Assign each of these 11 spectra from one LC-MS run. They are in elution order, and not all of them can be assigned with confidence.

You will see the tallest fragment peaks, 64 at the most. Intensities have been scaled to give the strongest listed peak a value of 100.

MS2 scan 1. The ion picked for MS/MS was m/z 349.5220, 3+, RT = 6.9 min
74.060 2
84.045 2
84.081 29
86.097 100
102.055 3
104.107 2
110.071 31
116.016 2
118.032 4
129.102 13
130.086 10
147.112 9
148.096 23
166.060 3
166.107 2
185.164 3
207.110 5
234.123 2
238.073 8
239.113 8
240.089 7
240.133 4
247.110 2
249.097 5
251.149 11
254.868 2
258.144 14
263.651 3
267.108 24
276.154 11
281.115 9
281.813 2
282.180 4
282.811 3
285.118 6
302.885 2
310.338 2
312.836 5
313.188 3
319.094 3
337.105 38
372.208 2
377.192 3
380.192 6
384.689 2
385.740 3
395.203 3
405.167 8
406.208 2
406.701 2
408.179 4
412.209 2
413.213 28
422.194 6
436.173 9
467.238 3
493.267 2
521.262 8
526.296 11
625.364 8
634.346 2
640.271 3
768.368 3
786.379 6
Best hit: no reliable match
Observed mass: 1045.544 Da

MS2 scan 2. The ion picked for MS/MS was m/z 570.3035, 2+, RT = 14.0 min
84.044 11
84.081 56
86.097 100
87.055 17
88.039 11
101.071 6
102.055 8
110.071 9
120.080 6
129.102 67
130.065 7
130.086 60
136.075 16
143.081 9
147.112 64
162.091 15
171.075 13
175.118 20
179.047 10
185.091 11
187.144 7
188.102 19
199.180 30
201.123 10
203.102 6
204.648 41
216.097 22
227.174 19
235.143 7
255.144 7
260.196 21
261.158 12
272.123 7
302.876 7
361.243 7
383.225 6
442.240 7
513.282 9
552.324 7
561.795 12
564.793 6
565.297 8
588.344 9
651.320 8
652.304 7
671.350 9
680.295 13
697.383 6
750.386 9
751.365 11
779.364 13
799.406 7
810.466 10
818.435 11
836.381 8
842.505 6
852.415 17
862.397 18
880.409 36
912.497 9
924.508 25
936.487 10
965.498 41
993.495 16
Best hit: none found
Observed mass: 1138.592 Da

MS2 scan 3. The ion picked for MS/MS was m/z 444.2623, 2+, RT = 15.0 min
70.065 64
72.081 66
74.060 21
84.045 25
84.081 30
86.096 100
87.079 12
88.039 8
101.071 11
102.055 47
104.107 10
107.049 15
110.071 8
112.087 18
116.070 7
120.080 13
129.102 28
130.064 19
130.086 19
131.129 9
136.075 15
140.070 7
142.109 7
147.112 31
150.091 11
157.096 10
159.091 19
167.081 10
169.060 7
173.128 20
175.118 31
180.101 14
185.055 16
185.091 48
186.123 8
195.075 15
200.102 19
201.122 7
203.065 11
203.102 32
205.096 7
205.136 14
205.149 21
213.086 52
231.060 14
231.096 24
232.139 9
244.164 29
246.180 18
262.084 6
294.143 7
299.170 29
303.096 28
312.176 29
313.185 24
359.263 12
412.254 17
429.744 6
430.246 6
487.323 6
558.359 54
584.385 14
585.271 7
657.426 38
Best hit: (+26)-TGKVTVEK
Confidence: 30%
Alternatives: none in contention
Observed mass: 886.510 Da
Matched peaks:
imm V: 72.081
b2: 185.091
imm E: 102.055
y1: 147.112
imm K-NH3: 84.081
y1-H2O: 129.102
imm E-H2O: 84.045
b3: 313.185
imm T: 74.060
y1-NH3: 130.086
b4: 412.254
a2: 157.096
b2-H2O: 167.081

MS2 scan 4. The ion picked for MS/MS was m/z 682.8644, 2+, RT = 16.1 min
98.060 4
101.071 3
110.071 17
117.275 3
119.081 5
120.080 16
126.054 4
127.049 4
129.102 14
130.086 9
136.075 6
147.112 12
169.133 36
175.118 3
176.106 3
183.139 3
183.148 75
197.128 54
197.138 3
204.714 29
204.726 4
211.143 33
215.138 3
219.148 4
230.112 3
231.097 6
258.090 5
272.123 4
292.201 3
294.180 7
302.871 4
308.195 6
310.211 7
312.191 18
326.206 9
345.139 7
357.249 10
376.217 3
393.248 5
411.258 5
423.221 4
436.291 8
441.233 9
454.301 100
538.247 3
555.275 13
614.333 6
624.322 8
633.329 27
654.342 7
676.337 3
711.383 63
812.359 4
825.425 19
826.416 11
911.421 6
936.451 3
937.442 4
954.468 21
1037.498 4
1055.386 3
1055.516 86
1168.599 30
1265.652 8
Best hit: VPITQ(deam)NPC(cam)PPLK
Confidence: 75%
Alternatives: VPITQN(deam)PC(cam)PPLK (prob. 25%)
The fragments leave the site open.
Observed mass: 1363.714 Da
Matched peaks, assuming the first:
y4: 454.301
y9: 1055.516
internal-PI-CO: 183.148
y6: 711.383
b2: 197.128
a2: 169.133
internal-PI: 211.143
y10: 1168.599
y11++: 633.329
y8: 954.468
y7: 825.425
internal-PIT: 312.191
y1-H2O: 129.102
internal-PITQ(deam)N: 555.275
y1: 147.112
y3: 357.249
internal-PITQ(deam): 441.233
y1-NH3: 130.086
y11-H2O++: 624.322
y4-H2O: 436.291
y11: 1265.652
b6: 654.342
internal-PIT-H2O: 294.180
internal-TQ(deam)N: 345.139
b3: 310.211
y5: 614.333
internal-TQ(deam): 231.097
b8: 911.421
internal-PPL: 308.195
internal-PC(cam): 258.090
b4: 411.258
b4-H2O: 393.248
y8-NH3: 937.442
y9-H2O: 1037.498
b3-H2O: 292.201
internal-IT: 215.138

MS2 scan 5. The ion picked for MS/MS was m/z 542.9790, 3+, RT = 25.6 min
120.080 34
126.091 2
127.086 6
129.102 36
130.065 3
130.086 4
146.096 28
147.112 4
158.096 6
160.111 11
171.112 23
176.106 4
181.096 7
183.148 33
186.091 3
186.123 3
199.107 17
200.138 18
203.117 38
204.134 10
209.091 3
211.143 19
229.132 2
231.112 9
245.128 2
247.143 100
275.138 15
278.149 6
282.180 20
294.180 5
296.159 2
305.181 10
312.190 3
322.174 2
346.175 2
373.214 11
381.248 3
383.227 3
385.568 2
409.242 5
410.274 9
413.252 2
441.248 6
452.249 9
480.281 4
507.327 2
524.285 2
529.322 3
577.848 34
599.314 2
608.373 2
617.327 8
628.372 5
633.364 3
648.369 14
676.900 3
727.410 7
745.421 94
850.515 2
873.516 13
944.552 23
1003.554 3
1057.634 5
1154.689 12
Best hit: (+26)-TFPTPIAKPPVFTGK
Confidence: 80%
Alternatives: none in contention
Observed mass: 1625.915 Da
Matched peaks:
a2: 247.143
y7: 745.421
y1-H2O: 129.102
y11++: 577.848
imm F: 120.080
internal-PI-CO: 183.148
internal-PT-CO: 171.112
y9: 944.552
internal-PIA: 282.180
internal-PI: 211.143
internal-AK: 200.138
internal-PT: 199.107
b2: 275.138
y6: 648.369
y8: 873.516
y11: 1154.689
y7++: 373.214
y3: 305.181
y2: 204.134
y4: 452.249
internal-PIAK: 410.274
internal-PT-H2O: 181.096
y7-H2O: 727.410
internal-PTP-H2O: 278.149
internal-PPVF: 441.248
internal-PPV: 294.180
y10: 1057.634
internal-PTPI: 409.242
y12++: 628.372
y1: 147.112
y1-NH3: 130.086
internal-PTPIA: 480.281
y13++: 676.900
internal-TPIA: 383.227
y10++: 529.322
y2-H2O: 186.123
internal-TPI: 312.190
internal-PTP: 296.159
internal-FPT: 346.175
internal-FP: 245.128
internal-PTPIAK: 608.373
internal-PPVFTG: 599.314
internal-PIAKP: 507.327

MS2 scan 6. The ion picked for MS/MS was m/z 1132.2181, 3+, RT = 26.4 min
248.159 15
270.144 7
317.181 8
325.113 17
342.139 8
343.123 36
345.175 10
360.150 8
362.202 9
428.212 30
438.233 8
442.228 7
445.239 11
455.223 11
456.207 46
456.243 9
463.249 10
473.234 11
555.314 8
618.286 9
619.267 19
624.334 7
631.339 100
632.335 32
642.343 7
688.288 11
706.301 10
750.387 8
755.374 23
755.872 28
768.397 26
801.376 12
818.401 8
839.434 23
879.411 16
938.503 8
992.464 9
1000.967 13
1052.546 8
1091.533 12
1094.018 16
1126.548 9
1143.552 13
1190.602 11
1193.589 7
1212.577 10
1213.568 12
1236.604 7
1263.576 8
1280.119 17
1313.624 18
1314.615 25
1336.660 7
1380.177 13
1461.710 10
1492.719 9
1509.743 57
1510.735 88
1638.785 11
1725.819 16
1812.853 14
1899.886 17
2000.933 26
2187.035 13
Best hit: QSSGLYSLSSVVSVTSSSQ(deam)PVTC(cam)NVAHPATNTK
Confidence: 98%
Alternatives: none in contention
Chemical formula: C142H232N40O54S; Calculated monoisotopic mass: 3393.6358 Da; Matched intensity: 80%; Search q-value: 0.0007; Observed mass: 3393.632 Da
Matched peaks:
y6: 631.339
y14 isotope: 1510.735
y14: 1509.743
b5-NH3: 456.207
b4-NH3: 343.123
y14++ isotope: 755.872
y19: 2000.933
y7: 768.397
y14++: 755.374
y8: 839.434
b6-NH3: 619.267
y12: 1313.624
y18: 1899.886
y25++: 1280.119
y21++: 1094.018
y16: 1725.819
y2: 248.159
y17: 1812.853
y27++: 1380.177
y21: 2187.035
y19++: 1000.967
y22++: 1143.552
b11-H2O: 1091.533
y4-H2O: 445.239
b5: 473.234
b12-H2O: 1190.602
y15: 1638.785
b5-H2O: 455.223
b7-NH3: 706.301
y3-NH3: 345.175
y4: 463.249
y28++: 1461.710
y11: 1212.577
y14-NH3: 1492.719
b6-H2O: 618.286
precursor-NH3+++: 1126.548
b10-H2O: 992.464
y3: 362.202
b8-H2O: 818.401
y9: 938.503
y10: 1052.546
y7-H2O: 750.387
b4-H2O: 342.139
b4: 360.150
internal-PAT: 270.144
y24++: 1236.604
y26++: 1336.660

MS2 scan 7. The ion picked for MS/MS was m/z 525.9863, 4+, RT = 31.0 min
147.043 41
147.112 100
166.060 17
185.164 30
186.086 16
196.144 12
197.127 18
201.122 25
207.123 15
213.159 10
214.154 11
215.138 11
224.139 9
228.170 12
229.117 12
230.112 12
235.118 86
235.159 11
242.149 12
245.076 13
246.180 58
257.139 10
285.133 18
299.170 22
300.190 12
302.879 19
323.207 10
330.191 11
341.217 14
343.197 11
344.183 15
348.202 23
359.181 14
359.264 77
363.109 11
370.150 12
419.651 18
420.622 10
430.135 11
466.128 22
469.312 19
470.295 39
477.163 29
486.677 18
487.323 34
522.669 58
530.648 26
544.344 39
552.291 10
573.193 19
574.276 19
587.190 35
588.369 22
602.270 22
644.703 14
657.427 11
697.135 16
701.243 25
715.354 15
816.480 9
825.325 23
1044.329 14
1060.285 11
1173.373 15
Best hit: IPHFGYC(cam)DEIDLTQLVK + an iron(III) ion in place of three protons (+52.911 Da) (site open)
Confidence: 90%
Alternatives: none in contention
Protein: Lipoamide acyltransferase component of branched-chain alpha-keto acid dehydrogenase complex, mitochondrial (Dbt, P53395); Species: Mus musculus; Observed mass: 2099.916 Da
Matched peaks:
y1: 147.112
y3: 359.264
y2: 246.180
y4-NH3: 470.295
y4: 487.323
b3: 348.202
internal-PHFGY: 602.270
y5: 588.369
y4-H2O: 469.312
b6: 715.354
internal-QLV: 341.217
y2-H2O: 228.170
b3-H2O: 330.191
internal-LTQ: 343.197
b5: 552.291
y7: 816.480

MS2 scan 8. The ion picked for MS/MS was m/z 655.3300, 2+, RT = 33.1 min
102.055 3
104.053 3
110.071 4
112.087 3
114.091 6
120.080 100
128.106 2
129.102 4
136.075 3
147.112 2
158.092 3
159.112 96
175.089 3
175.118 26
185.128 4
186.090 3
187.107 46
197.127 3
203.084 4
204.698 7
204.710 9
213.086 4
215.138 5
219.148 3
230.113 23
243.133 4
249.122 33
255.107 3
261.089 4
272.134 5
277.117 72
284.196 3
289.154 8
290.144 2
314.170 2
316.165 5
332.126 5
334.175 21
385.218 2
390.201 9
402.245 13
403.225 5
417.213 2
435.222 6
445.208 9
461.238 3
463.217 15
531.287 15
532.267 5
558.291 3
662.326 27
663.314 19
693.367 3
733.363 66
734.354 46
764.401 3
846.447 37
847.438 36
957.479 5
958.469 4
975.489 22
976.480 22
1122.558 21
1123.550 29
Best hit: SVFEIAMELNR picked at isotope +1
Confidence: 90%
Alternatives: none in contention
Chemical formula: C57H93N15O18S; Calculated monoisotopic mass: 1307.6544 Da; Matched intensity: 73%; Protein: Lipoamide acyltransferase component of branched-chain alpha-keto acid dehydrogenase complex, mitochondrial (Dbt, P53395); Species: Mus musculus; Observed mass: 1308.645 Da (M+1 peak)
Matched peaks:
imm F: 120.080
a2: 159.112
internal-FE: 277.117
y6: 733.363
b2: 187.107
y7: 846.447
internal-FE-CO: 249.122
y5: 662.326
y1: 175.118
y8: 975.489
b3: 334.175
y9: 1122.558
b4: 463.217
y4: 531.287
y3: 402.245
internal-FEI: 390.201
b4-H2O: 445.208
a4: 435.222
internal-AME: 332.126
y2-NH3: 272.134
b3-H2O: 316.165
y8-H2O: 957.479
internal-EI-CO: 215.138
internal-IA: 185.128
internal-AM: 203.084
y8-NH3: 958.469
internal-EI: 243.133
internal-ME: 261.089
imm M: 104.053
y1-NH3: 158.092
imm E: 102.055
internal-FEIA: 461.238
imm R-NH3: 112.087
internal-AM-CO: 175.089
b5-H2O: 558.291
internal-EIA: 314.170
y3-NH3: 385.218

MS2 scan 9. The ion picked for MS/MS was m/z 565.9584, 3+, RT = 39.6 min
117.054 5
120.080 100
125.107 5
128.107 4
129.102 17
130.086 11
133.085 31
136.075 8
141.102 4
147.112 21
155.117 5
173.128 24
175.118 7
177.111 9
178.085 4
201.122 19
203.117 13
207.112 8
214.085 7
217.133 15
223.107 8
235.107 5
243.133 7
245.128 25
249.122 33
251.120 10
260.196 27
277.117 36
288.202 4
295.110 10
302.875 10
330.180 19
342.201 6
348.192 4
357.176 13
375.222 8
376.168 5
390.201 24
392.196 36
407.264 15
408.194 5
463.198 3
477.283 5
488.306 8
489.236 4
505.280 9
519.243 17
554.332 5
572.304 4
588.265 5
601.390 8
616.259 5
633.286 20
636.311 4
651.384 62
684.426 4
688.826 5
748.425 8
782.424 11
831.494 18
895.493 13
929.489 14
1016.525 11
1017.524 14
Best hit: (+26)-SYLENPAFM(ox)LLDLK
Confidence: 85%
Alternatives: none in contention
Calculated monoisotopic mass: 1694.8589 Da; Matched intensity: 47%; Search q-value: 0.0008; Protein: Lipoamide acyltransferase component of branched-chain alpha-keto acid dehydrogenase complex, mitochondrial (Dbt, P53395); Species: Mus musculus; Observed mass: 1694.853 Da
Matched peaks:
imm F: 120.080
b2: 277.117
a2: 249.122
y2: 260.196
b3: 390.201
y1: 147.112
b5: 633.286
y7-CH4SO: 831.494
y1-H2O: 129.102
b4: 519.243
internal-LEN: 357.176
y7: 895.493
y1-NH3: 130.086
y5: 601.390
imm Y: 136.075
y3: 375.222
y6: 748.425
y4: 488.306
internal-LLD: 342.201
b5-NH3: 616.259
internal-FM(ox)L: 408.194
internal-M(ox)LLD: 489.236
y6-CH4SO: 684.426
internal-PAFM(ox): 463.198

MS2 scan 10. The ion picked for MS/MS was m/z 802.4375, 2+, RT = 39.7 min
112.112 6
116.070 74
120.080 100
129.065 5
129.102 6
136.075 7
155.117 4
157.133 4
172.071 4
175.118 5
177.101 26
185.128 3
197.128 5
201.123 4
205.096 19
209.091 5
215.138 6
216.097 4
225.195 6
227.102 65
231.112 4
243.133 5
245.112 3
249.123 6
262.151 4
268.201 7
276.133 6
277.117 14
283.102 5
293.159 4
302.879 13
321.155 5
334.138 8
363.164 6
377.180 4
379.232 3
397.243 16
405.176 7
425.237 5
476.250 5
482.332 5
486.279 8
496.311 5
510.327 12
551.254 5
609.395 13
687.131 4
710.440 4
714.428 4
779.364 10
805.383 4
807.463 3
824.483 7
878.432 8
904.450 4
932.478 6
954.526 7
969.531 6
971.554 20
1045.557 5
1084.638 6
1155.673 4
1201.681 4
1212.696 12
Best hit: (+26)-LKEIVTNFLAGFEP
Confidence: 90%
Alternatives: none in contention
Calculated monoisotopic mass: 1602.8657 Da; Matched intensity: 77%; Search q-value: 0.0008; Protein: ATP synthase F(1) complex subunit alpha, mitochondrial (Atp5f1a, Q03265); Species: Mus musculus; Observed mass: 1602.860 Da
Matched peaks:
imm F: 120.080
y1: 116.070
y2-H2O: 227.102
internal-GF-CO: 177.101
b8: 971.554
internal-GF: 205.096
b3: 397.243
internal-FE: 277.117
b5: 609.395
b11: 1212.696
b4: 510.327
b8++: 486.279
internal-GFE: 334.138
internal-AGFE: 405.176
b2: 268.201
b7: 824.483
b8-NH3: 954.526
internal-AGF: 276.133
internal-TNF: 363.164
b9: 1084.638
a1: 112.112
internal-EI-CO: 215.138
internal-FE-CO: 249.123
a4: 482.332
internal-EI: 243.133
internal-AG: 129.065
internal-TNFL: 476.250
internal-VT: 201.123
internal-LA-CO: 157.133
b6: 710.440
b10: 1155.673
internal-TN: 216.097
internal-LA: 185.128
b7-NH3: 807.463
y2: 245.112
b3-H2O: 379.232

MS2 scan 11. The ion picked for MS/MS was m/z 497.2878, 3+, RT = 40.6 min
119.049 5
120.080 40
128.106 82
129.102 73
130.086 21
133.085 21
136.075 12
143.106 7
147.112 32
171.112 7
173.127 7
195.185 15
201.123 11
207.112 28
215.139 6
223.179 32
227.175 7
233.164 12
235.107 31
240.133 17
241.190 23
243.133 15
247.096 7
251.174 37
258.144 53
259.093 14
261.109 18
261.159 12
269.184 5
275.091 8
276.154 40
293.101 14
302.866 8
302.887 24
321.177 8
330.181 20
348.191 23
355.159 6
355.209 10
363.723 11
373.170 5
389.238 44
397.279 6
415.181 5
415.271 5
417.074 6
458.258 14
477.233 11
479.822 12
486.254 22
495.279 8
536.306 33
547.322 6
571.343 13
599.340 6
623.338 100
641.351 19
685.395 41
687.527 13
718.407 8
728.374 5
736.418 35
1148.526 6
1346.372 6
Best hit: (ac)-ILKEDILSFLEK
Confidence: 80%
Alternatives: none in contention
Observed mass: 1488.842 Da
Matched peaks:
y5: 623.338
a1: 128.106
y1-H2O: 129.102
y2-H2O: 258.144
y3: 389.238
imm F: 120.080
y2: 276.154
b2-H2O: 251.174
y6: 736.418
y4: 536.306
y1: 147.112
internal-SF: 235.107
internal-SF-CO: 207.112
internal-LSF: 348.191
a2: 241.190
internal-LKED: 486.254
y1-NH3: 130.086
internal-LSF-H2O: 330.181
b5: 641.351
internal-LE: 243.133
internal-FL-CO: 233.164
internal-FL: 261.159
internal-LS: 201.123
internal-SFLE: 477.233
y6-H2O: 718.407
b5++: 321.177
internal-LS-CO: 173.127
internal-IL: 227.175
internal-KED-H2O: 355.159
internal-LE-CO: 215.139
b10-NH3++: 599.340
b3: 397.279
internal-KED: 373.170
b2: 269.184

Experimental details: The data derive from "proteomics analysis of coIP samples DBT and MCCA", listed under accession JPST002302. Organism(s): Mus musculus. Sample details: treatment: anti-DBT antibody pull-down. Proteolysis: trypsin. MS2 spectra: HCD, acquired on Q Exactive.